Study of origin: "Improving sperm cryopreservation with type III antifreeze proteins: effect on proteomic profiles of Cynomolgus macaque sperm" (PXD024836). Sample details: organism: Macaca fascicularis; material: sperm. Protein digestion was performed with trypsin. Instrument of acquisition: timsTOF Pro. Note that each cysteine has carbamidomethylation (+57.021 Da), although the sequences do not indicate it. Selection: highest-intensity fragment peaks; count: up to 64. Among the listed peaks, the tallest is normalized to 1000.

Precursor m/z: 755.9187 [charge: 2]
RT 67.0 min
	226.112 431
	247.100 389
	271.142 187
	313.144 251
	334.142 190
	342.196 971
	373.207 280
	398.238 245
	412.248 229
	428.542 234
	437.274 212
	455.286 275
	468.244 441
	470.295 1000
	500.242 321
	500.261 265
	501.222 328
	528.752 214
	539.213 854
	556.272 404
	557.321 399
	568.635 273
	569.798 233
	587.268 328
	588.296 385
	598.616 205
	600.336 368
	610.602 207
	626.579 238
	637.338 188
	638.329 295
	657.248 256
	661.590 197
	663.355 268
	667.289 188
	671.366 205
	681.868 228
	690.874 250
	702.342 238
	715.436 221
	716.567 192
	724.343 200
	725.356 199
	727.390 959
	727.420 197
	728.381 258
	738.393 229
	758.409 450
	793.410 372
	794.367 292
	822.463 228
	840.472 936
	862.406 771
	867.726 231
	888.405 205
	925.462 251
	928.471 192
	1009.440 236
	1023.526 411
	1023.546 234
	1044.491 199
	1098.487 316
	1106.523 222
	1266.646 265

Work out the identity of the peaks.
313.14: SPQ internal, 342.20: b3, 437.27: b4-H2O, 455.29: b4, 470.30: y4, 557.32: y5, 671.37: y6, 727.39: b8, 822.46: b9-H2O, 840.47: b9, 1023.55: b11-H2O, 1266.65: b13

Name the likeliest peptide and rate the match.
EVILSGGAINSPQLL
Certainty: 99%

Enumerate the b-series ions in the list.
b3, b4, b8, b9 and b13.

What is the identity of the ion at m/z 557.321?
m/z 557.321, ion y5, the last 5 residues (SPQLL), charge 1+.

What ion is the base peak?
Peak m/z 470.295 -> y4: the last 4 residues (PQLL), charge 1+.

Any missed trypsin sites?
Count: 0.